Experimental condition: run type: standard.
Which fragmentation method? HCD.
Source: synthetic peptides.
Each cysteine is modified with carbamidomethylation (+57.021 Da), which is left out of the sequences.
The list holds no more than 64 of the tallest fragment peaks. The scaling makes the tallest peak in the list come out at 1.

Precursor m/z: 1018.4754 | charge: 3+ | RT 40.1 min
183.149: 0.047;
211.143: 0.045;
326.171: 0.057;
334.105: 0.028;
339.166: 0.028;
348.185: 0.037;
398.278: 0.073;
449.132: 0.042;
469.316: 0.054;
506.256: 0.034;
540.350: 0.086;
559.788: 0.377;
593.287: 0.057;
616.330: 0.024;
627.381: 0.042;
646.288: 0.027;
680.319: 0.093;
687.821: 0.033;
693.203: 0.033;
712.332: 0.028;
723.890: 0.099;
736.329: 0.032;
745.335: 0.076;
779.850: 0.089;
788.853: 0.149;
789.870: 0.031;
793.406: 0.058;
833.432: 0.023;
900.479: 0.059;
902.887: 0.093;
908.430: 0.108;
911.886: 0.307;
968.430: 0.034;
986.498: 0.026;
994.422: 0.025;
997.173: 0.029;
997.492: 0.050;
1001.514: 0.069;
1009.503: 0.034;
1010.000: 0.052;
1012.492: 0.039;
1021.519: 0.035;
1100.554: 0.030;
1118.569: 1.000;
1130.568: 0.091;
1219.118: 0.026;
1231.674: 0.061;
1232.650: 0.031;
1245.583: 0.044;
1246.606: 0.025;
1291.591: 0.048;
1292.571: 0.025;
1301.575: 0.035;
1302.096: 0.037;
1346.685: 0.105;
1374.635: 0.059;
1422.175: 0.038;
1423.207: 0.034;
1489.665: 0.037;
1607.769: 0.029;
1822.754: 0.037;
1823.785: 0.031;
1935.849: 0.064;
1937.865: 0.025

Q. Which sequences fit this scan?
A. KGIVAASGSETEDEDSMDIPLDLSSSAGSGK
How sure: firm
Also possible: none found

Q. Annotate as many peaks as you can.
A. y4 = 348.19; y6 = 506.26; y7 = 593.29; y8 = 680.32; y9 = 793.41; y10 = 908.43; y11 = 1021.52; y12 = 1118.57; y12^2 = 559.79; y13^2 = 616.33; y14 = 1346.69; b4 = 398.28; b5 = 469.32; b6 = 540.35; b7 = 627.38; b10 = 900.48; b11 = 1001.51; b12 = 1130.57; b13 = 1245.58; b14 = 1374.64; b14^2 = 687.82; b15 = 1489.67; b15^2 = 745.34; b16^2 = 788.85; b18 = 1822.75; b18^2 = 911.89; b19 = 1935.85; b19^2 = 968.43; y12-18 = 1100.55; b15-18^2 = 736.33; b16-18^2 = 779.85; b18-18^2 = 902.89; int IP-28 = 183.15; int IP = 211.14; int DIP = 326.17; int DSM = 334.11; int DSMD = 449.13